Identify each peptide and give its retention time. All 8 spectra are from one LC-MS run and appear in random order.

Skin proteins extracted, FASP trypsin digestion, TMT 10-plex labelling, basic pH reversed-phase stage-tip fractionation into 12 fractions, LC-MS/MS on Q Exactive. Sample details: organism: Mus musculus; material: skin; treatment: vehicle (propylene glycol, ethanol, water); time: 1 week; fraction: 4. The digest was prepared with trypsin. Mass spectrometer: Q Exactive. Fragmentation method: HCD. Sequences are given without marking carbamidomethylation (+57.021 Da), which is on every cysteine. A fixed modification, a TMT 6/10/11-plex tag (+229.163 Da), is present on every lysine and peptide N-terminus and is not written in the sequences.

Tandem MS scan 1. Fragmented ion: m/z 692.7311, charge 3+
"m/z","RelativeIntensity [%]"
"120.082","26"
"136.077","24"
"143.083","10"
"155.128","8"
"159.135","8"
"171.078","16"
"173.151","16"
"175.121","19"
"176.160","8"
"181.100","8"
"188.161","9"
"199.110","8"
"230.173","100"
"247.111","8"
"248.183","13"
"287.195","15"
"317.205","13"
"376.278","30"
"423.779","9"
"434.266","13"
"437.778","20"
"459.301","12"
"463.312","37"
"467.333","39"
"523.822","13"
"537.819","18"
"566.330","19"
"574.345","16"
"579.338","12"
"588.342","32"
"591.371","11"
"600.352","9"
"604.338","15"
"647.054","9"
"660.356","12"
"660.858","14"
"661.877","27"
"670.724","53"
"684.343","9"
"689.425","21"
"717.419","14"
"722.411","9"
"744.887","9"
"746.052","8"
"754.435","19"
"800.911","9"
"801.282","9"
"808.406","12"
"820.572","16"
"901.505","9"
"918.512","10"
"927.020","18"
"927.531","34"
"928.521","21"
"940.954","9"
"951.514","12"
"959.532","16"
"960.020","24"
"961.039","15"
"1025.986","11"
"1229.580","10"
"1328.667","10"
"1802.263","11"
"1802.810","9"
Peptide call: SKAEAETFYQSK - 99%
Marked peaks:
m/z 376.28: y1+
m/z 463.31: y2+
m/z 591.37: y3+
m/z 754.44: y4+
m/z 901.51: y5+
m/z 317.21: b1+
m/z 437.78: b4++
m/z 537.82: b6++
m/z 588.34: b7++
m/z 661.88: b8++
m/z 574.35: y3-NH3+
m/z 579.34: b7-H2O++
m/z 120.08: imm F
m/z 136.08: imm Y
m/z 230.17: whole tag
Recorded at 38.0 min

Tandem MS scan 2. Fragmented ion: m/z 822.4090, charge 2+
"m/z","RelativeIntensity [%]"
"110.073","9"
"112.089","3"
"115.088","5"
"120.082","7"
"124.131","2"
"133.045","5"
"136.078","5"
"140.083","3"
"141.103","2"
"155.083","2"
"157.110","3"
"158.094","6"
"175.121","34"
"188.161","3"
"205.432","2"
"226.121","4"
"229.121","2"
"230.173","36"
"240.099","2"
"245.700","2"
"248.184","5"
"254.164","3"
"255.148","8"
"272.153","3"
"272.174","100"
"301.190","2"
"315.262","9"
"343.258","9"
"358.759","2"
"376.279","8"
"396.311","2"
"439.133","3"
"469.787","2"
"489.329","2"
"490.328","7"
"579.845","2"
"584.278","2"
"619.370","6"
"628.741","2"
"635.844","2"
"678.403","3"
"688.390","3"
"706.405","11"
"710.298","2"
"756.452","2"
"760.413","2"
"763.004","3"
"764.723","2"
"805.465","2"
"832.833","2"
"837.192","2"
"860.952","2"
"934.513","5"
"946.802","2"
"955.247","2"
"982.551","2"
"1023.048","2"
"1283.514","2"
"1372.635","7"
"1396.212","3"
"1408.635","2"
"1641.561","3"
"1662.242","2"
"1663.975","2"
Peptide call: LFESVECYDPR - 99%
Marked peaks:
m/z 175.12: y1+
m/z 272.17: y2+
m/z 710.30: y5+
m/z 343.26: b1+
m/z 490.33: b2+
m/z 619.37: b3+
m/z 706.41: b4+
m/z 805.47: b5+
m/z 934.51: b6+
m/z 1372.64: b9+
m/z 157.11: y1-H2O+
m/z 158.09: y1-NH3+
m/z 254.16: y2-H2O+
m/z 255.15: y2-NH3+
m/z 688.39: b4-H2O+
m/z 315.26: a1+
m/z 229.12: int VE
m/z 439.13: int CYD
m/z 112.09: imm R-NH3
m/z 120.08: imm F
m/z 133.05: imm C(cam)
m/z 136.08: imm Y
m/z 230.17: whole tag
Recorded at 71.7 min

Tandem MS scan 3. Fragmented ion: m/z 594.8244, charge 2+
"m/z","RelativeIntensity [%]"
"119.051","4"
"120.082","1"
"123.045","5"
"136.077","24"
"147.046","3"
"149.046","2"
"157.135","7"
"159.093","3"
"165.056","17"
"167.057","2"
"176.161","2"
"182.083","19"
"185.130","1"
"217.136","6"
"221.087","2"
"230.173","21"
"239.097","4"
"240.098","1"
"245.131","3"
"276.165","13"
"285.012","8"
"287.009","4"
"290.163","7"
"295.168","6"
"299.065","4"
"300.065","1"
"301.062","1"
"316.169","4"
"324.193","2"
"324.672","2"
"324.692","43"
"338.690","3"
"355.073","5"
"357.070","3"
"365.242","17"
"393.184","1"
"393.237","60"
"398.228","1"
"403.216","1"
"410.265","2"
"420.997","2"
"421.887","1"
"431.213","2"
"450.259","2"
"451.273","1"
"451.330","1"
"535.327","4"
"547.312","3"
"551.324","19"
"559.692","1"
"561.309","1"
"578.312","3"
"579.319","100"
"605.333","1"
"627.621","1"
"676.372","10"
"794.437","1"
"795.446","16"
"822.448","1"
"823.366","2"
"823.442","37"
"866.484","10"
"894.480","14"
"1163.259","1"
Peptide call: YWPFALY - 99%
Marked peaks:
m/z 182.08: y1+
m/z 295.17: y2+
m/z 393.24: b1+
m/z 579.32: b2+
m/z 676.37: b3+
m/z 823.44: b4+
m/z 894.48: b5+
m/z 561.31: b2-H2O+
m/z 365.24: a1+
m/z 551.32: a2+
m/z 795.45: a4+
m/z 866.48: a5+
m/z 157.14: int AL-CO
m/z 185.13: int AL
m/z 217.14: int PF-CO
m/z 245.13: int PF
m/z 316.17: int PFA
m/z 431.21: int WPF
m/z 120.08: imm F
m/z 136.08: imm Y
m/z 159.09: imm W
m/z 230.17: whole tag
Recorded at 130.6 min

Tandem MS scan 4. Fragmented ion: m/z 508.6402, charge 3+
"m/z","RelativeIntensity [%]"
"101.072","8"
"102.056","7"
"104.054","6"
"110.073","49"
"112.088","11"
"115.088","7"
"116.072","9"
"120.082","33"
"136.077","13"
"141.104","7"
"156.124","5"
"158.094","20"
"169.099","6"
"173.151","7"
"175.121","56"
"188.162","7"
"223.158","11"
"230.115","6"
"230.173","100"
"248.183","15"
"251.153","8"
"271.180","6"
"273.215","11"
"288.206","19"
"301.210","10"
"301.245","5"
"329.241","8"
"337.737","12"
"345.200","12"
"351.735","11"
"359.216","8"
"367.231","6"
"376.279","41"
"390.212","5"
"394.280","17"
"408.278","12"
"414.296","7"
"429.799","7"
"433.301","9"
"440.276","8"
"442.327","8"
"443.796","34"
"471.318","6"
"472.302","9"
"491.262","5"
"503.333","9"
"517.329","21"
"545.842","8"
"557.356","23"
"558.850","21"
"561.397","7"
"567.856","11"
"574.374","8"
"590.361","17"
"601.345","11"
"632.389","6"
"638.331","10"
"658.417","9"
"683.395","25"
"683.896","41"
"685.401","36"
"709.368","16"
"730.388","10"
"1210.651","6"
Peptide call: DKLAFTQSR - 99%
Marked peaks:
m/z 175.12: y1+
m/z 390.21: y3+
m/z 491.26: y4+
m/z 638.33: y5+
m/z 709.37: y6+
m/z 590.36: y8++
m/z 345.20: b1+
m/z 351.74: b2++
m/z 408.28: b3++
m/z 443.80: b4++
m/z 517.33: b5++
m/z 567.86: b6++
m/z 158.09: y1-NH3+
m/z 558.85: b6-H2O++
m/z 101.07: imm Q
m/z 112.09: imm R-NH3
m/z 120.08: imm F
m/z 230.17: whole tag
Recorded at 33.5 min

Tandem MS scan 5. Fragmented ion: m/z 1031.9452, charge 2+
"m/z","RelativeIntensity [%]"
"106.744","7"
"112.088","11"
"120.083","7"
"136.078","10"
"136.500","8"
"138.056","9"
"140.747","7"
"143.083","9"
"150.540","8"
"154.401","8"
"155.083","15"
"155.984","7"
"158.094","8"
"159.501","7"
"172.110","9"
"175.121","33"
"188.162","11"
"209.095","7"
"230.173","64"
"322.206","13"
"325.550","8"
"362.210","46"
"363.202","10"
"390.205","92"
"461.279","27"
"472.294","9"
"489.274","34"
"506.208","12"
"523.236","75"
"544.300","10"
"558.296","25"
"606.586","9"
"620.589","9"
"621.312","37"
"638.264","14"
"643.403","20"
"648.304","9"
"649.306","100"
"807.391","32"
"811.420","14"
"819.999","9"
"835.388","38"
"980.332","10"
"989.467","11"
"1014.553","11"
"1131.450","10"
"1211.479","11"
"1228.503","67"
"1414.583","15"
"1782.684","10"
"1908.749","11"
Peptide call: CVCWPGYSGEDCSTR - 99%
Marked peaks:
m/z 175.12: y1+
m/z 363.20: y3+
m/z 523.24: y4+
m/z 638.26: y5+
m/z 1131.45: y10+
m/z 1228.50: y11+
m/z 1414.58: y12+
m/z 390.21: b1+
m/z 489.27: b2+
m/z 649.31: b3+
m/z 835.39: b4+
m/z 989.47: b6+
m/z 158.09: y1-NH3+
m/z 506.21: y4-NH3+
m/z 1211.48: y11-NH3+
m/z 362.21: a1+
m/z 461.28: a2+
m/z 621.31: a3+
m/z 807.39: a4+
m/z 155.08: int PG
m/z 112.09: imm R-NH3
m/z 136.08: imm Y
m/z 230.17: whole tag
Recorded at 54.5 min

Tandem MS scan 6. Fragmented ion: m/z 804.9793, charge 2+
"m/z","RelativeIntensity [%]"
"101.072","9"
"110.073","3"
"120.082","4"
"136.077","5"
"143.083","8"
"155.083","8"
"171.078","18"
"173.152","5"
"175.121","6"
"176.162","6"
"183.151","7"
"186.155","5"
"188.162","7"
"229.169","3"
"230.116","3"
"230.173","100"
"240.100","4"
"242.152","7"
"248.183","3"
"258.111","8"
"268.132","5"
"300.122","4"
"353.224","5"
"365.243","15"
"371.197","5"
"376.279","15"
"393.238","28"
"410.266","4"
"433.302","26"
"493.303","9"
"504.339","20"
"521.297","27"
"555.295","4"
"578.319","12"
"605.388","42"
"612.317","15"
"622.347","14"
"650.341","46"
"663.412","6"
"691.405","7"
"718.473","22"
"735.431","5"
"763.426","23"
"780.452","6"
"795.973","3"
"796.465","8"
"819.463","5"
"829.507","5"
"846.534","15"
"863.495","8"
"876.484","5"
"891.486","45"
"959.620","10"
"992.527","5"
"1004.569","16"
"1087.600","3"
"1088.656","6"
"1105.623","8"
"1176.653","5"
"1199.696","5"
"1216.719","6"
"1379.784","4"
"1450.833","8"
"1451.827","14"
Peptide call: YQELQITAGK - 99%
Marked peaks:
m/z 376.28: y1+
m/z 433.30: y2+
m/z 504.34: y3+
m/z 605.39: y4+
m/z 718.47: y5+
m/z 846.53: y6+
m/z 959.62: y7+
m/z 1088.66: y8+
m/z 1216.72: y9+
m/z 393.24: b1+
m/z 521.30: b2+
m/z 650.34: b3+
m/z 763.43: b4+
m/z 891.49: b5+
m/z 1004.57: b6+
m/z 1105.62: b7+
m/z 1176.65: b8+
m/z 829.51: y6-NH3+
m/z 1199.70: y9-NH3+
m/z 1087.60: b7-H2O+
m/z 365.24: a1+
m/z 493.30: a2+
m/z 622.35: a3+
m/z 735.43: a4+
m/z 863.50: a5+
m/z 795.97: precursor-H2O++
m/z 796.47: precursor-NH3++
m/z 230.12: int TAG
m/z 240.10: int QE-H2O
m/z 242.15: int LQ
m/z 258.11: int QE
m/z 371.20: int QEL
m/z 101.07: imm Q
m/z 136.08: imm Y
m/z 230.17: whole tag
Recorded at 54.2 min

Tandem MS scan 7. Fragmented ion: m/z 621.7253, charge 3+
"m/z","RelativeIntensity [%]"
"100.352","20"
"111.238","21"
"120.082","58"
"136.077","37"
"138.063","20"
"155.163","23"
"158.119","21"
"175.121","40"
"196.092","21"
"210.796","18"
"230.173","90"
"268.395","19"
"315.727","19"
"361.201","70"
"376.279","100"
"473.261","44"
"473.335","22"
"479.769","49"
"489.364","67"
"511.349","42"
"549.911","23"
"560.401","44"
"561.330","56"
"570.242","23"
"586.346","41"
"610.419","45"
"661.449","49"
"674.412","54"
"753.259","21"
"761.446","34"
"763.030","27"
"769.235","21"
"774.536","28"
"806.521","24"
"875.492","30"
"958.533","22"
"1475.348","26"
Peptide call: SPFISNTIITALK - 99%
Marked peaks:
m/z 376.28: y1+
m/z 489.36: y2+
m/z 560.40: y3+
m/z 661.45: y4+
m/z 774.54: y5+
m/z 561.33: b3+
m/z 674.41: b4+
m/z 761.45: b5+
m/z 875.49: b6+
m/z 958.53: b7-H2O+
m/z 120.08: imm F
m/z 230.17: whole tag
Recorded at 94.1 min

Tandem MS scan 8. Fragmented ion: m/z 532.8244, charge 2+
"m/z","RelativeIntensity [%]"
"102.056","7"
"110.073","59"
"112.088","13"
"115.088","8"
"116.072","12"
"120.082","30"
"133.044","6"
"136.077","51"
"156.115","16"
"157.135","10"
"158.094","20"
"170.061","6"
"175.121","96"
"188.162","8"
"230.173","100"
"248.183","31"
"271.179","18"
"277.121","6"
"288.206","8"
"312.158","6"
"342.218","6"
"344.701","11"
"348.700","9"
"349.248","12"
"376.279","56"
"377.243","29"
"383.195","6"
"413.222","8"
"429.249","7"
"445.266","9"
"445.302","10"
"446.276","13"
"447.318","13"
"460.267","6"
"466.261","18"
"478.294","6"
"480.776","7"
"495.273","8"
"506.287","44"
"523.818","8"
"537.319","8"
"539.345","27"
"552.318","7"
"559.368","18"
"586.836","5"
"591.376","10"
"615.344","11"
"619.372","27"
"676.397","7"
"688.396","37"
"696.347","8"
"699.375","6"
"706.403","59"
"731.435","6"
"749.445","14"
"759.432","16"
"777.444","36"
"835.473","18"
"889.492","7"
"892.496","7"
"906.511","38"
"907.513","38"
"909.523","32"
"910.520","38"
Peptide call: FEISAIR - 99%
Marked peaks:
m/z 175.12: y1+
m/z 288.21: y2+
m/z 446.28: y4+
m/z 377.24: b1+
m/z 506.29: b2+
m/z 619.37: b3+
m/z 706.40: b4+
m/z 777.44: b5+
m/z 158.09: y1-NH3+
m/z 271.18: y2-NH3+
m/z 342.22: y3-NH3+
m/z 429.25: y4-NH3+
m/z 759.43: b5-H2O+
m/z 349.25: a1+
m/z 478.29: a2+
m/z 591.38: a3+
m/z 749.45: a5+
m/z 523.82: precursor-H2O++
m/z 102.06: imm E
m/z 112.09: imm R-NH3
m/z 120.08: imm F
m/z 230.17: whole tag
Recorded at 57.1 min